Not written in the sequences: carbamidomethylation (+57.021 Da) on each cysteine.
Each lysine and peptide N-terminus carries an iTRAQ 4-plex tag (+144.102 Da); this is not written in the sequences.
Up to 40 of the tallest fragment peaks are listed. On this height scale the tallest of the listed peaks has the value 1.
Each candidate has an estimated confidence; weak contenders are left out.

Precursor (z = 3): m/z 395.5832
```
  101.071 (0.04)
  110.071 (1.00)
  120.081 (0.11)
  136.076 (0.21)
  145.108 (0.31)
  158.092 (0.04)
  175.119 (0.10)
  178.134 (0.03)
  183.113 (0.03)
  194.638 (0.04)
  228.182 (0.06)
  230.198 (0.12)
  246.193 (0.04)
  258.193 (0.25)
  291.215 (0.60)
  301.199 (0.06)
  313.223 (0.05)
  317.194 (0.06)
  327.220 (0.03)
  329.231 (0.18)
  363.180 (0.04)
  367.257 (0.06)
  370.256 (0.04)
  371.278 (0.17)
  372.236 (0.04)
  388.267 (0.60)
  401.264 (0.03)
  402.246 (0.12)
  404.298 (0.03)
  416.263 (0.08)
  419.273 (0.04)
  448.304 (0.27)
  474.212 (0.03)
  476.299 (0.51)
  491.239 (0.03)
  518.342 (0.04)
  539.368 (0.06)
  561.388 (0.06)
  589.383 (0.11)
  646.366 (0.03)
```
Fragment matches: 291.22 y1 +K, 388.27 y2 +P, 194.64 y2^2+, 258.19 b1 +L, 329.23 b2 +A, 476.30 b3 +F, 589.38 b4 +I, 370.26 y2-H2O, 230.20 a1, 448.30 a3, 561.39 a4, 110.07 immonium H, 120.08 immonium F, 145.11 whole tag
Top candidate: LAFIAHPK
How sure: 0.99
Modified residues: only the fixed ones; Monoisotopic mass: 1183.7321 Da; Intensity explained: 73%; Bond coverage: 6 of 7; Order taken from the database: A5-H6

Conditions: Species sampled: Mus musculus. Recorded for this sample: material: sperm; itraq mix: Cmtm4 knockout and wild type. The protein sample was treated with trypsin for digestion. Analysis was carried out on Q Exactive.